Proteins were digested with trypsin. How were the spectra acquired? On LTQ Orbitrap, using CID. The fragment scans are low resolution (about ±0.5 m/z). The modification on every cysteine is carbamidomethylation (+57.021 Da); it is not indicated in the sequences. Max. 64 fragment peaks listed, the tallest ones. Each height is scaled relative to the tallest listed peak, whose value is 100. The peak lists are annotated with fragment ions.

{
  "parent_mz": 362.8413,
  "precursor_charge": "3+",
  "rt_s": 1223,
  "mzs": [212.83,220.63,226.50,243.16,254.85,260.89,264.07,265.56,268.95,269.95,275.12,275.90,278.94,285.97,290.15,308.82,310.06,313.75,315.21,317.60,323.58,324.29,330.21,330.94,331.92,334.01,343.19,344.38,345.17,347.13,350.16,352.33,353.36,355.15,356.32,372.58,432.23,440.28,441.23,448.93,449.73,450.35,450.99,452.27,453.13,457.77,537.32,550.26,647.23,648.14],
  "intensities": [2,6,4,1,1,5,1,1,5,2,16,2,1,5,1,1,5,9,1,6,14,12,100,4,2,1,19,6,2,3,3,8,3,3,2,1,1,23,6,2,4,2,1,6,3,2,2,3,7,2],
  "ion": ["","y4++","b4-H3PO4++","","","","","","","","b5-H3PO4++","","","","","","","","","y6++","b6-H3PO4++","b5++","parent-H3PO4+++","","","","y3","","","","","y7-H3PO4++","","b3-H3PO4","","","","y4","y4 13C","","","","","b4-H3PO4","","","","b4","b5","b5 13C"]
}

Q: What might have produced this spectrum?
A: RES[Phospho]PPPPAR
ID confidence: 0.99
Other contenders: none